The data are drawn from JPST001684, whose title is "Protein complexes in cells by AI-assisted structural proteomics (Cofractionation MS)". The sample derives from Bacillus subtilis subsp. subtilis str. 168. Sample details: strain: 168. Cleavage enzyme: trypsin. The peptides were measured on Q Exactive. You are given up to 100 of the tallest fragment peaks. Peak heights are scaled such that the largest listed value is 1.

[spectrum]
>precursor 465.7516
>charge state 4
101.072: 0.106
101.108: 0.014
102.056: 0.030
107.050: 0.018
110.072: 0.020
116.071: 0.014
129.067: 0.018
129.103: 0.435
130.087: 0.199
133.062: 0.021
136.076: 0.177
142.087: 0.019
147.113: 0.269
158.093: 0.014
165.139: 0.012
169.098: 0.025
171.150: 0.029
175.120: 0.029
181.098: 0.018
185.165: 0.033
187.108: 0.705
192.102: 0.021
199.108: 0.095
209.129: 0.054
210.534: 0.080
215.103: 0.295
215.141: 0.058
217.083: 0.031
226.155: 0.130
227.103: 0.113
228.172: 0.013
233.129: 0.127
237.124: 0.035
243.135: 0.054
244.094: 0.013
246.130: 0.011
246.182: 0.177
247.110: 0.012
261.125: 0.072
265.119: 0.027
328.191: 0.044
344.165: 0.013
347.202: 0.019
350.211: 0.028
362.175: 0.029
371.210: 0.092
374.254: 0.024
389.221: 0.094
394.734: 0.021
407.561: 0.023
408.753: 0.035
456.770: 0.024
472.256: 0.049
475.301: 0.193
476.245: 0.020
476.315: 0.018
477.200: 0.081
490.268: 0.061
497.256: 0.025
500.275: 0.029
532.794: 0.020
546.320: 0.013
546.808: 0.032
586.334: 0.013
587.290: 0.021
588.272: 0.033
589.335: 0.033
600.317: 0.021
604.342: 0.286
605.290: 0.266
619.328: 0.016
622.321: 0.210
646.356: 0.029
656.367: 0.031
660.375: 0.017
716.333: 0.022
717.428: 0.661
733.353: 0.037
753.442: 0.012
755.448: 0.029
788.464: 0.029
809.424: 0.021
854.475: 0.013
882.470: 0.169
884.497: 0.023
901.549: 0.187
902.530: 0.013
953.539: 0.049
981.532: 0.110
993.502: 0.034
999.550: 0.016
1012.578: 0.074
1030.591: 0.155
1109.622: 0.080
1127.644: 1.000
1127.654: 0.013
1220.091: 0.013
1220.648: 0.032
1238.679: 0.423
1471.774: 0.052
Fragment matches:
147.113,y1
246.182,y2
660.375,y5
788.464,y6
394.734,y6++
901.549,y7
1030.591,y8
1127.644,y9
1471.774,y12
226.155,b2
389.221,b3
490.268,b4
605.290,b5
733.353,b6
129.103,y1-H2O
130.087,y1-NH3
228.172,y2-H2O
1012.578,y8-H2O
1109.622,y9-H2O
1238.679,y10-NH3
209.129,b2-NH3
371.210,b3-H2O
472.256,b4-H2O
237.124,b4-NH3++
587.290,b5-H2O
588.272,b5-NH3
716.333,b6-NH3
101.108,a1
199.108,internal PE-CO
215.141,internal EI-CO
217.083,internal TD
227.103,internal PE
233.129,internal PY-CO
243.135,internal EI
244.094,internal DQ
247.110,internal YT-H2O
261.125,internal PY
265.119,internal YT
477.200,internal PYTD
101.072,immonium Q
102.056,immonium E
136.076,immonium Y
Match: KPYTDQPEIKREEVK (prob. 99%)
Mods: none | Chemical formula: C82H134N22O27 | Calculated mass: 1858.9789 Da | Species: Bacillus subtilis | Neutral mass: 1858.977 Da | Order not fixed by the main ion series: K1-P2, R11-E13